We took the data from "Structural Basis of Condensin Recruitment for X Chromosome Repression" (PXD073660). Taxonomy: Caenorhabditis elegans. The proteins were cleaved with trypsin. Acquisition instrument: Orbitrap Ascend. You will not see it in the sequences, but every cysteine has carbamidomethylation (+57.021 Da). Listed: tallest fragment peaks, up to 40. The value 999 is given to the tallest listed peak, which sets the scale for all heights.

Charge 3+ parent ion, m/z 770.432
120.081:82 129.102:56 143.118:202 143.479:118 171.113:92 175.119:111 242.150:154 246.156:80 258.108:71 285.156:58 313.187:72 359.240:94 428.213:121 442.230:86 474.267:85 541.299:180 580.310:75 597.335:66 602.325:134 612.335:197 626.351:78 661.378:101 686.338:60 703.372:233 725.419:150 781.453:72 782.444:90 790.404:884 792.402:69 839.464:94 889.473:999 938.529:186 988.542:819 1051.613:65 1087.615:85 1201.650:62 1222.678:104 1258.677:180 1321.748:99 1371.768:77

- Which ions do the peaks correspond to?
  a2: 143.118
b2: 171.113
y1: 175.119
b3: 242.150
y2: 246.156
int(AAD): 258.108
int(LGN): 285.156
b4: 313.187
y3: 359.240
b5: 428.213
y4: 474.267
b6: 541.299
y5: 602.325
b7: 612.335
y6: 703.372
b8: 725.419
b9: 782.444
y7: 790.404
b10: 839.464
y8: 889.473
b11: 938.529
y9: 988.542
b12: 1051.613
y10: 1087.615
y11: 1201.650
b14: 1222.678
y12: 1258.677
b15: 1321.748
y13: 1371.768

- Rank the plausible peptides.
  AVAADIALGGVLGNVVVSTQDIAR (0.99)

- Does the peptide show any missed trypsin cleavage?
  Missed cleavages: none.

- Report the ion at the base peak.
  At m/z 889.473 the ion is y8, which denotes the last 8 residues (VSTQDIAR), charge 1+.

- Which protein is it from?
  Mitotic chromosome and X-chromosome-associated protein mix-1 (mix-1, Q09591), residues 545 to 568.

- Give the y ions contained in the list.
  y1, y2, y3, y4, y5, y6, y7, y8, y9, y10, y11, y12 and y13.